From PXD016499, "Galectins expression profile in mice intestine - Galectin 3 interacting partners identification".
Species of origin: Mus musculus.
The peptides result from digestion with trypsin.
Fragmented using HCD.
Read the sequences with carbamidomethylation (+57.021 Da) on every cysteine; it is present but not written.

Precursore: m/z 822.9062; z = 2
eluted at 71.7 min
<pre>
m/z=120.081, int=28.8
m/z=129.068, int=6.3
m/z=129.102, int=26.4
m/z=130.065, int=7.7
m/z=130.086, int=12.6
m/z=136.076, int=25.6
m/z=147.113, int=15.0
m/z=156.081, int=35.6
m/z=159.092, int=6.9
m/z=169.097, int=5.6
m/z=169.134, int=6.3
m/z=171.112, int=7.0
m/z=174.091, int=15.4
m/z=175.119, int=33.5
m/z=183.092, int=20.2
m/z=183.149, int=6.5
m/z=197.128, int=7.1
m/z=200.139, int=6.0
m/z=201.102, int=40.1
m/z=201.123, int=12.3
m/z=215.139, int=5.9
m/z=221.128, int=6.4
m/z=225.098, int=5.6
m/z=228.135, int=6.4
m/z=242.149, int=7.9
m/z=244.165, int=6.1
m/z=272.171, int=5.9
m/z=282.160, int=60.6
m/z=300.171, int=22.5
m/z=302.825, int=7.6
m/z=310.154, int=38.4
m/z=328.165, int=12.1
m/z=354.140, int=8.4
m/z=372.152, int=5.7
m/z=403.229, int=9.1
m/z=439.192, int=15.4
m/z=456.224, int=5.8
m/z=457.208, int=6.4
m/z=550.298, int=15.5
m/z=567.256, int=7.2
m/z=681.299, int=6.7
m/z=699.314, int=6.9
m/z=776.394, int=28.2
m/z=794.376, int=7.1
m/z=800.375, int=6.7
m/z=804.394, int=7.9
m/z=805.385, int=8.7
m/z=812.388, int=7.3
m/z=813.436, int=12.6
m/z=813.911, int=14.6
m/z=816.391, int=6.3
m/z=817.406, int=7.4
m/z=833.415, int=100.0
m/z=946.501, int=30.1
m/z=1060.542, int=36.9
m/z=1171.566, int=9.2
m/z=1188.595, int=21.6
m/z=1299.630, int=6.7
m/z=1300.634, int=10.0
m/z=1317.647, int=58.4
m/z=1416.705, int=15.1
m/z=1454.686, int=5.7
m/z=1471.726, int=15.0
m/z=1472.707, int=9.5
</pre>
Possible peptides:
  (+42.01)-WVEQNLGPEFVER [likely]
Neutral mass: 1643.798 Da
Peak identities: immonium F 120.081 | immonium W 159.092 | int LG 171.112 | y1 175.119 | int NL-CO 200.139 | a1 201.102 | int NL 228.135 | a2 300.171 | b2-H2O 310.154 | b2 328.165 | int EQN-H2O 354.140 | int EQN 372.152 | y3 403.229 | b3-H2O 439.192 | b3 457.208 | y4 550.298 | b4-H2O 567.256 | b5-H2O 681.299 | b5 699.314 | y6 776.394 | b6-H2O 794.376 | b6 812.388 | y7-NH3 816.391 | y7 833.415 | y8 946.501 | y9 1060.542 | y10-NH3 1171.566 | y10 1188.595 | y11-H2O 1299.630 | y11-H2O iso1 1300.634 | y11 1317.647 | y12 1416.705